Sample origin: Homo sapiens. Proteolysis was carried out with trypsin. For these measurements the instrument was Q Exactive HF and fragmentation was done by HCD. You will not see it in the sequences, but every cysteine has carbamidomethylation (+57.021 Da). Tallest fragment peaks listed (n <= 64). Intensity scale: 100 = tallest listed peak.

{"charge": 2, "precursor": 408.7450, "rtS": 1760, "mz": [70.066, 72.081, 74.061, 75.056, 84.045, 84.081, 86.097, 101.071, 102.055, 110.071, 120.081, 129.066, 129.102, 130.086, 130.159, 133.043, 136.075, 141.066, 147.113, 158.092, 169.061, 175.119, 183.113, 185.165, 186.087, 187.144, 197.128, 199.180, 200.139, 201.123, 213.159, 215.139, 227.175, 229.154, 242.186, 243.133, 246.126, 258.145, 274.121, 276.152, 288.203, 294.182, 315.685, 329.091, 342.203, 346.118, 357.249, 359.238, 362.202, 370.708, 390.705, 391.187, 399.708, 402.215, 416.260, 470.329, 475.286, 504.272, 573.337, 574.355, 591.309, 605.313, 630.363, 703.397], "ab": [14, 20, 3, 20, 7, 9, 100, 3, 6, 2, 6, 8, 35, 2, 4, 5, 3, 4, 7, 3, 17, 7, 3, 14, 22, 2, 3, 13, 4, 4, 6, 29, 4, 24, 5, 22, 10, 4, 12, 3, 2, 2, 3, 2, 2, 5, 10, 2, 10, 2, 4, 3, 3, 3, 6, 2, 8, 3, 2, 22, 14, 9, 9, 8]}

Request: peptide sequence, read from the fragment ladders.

Given a precursor m/z of 408.7450 and a charge of 2+, the neutral mass equals 815.475 Da.

For the y series, read from the C-terminus and start from water plus a proton (19.018):
y1 147.113: +128.095 = K
y3 362.202: +215.089 = a gap consistent with N + T, or Q + S
y4 475.286: +113.084 = L/I
y5 574.355: +99.069 = V
y6 703.397: +129.042 = E
Last y ion to whole peptide (MH+): 113.09 = L/I

Take a proton (1.007) as the start and read the b series from the N-terminus:
b2 243.133: +242.126 = a gap consistent with E + L/I, or K + N
b3 342.203: +99.070 = V

So far the sequence reads LEVL<215.089>K, with masses in place of the unread parts. Read L as L or I.

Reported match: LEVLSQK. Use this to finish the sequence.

215.089: SQ, 215.091 by calculation
The whole peptide comes to 815.475 Da, against 815.475 measured.

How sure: near certain
Matched peaks:
| m/z | ion |
|---|---|
| 72.081 | V immonium |
| 84.045 | E-18 immonium |
| 84.081 | K-17 immonium |
| 86.097 | L/I immonium |
| 101.071 | Q immonium |
| 102.055 | E immonium |
| 129.102 | y1-18 |
| 130.086 | y1-17 |
| 147.113 | y1 |
| 215.139 | a2 |
| 243.133 | b2 |
| 258.145 | y2-17 |
| 342.203 | b3 |
| 362.202 | y3 |
| 475.286 | y4 |
| 574.355 | y5 |
| 703.397 | y6 |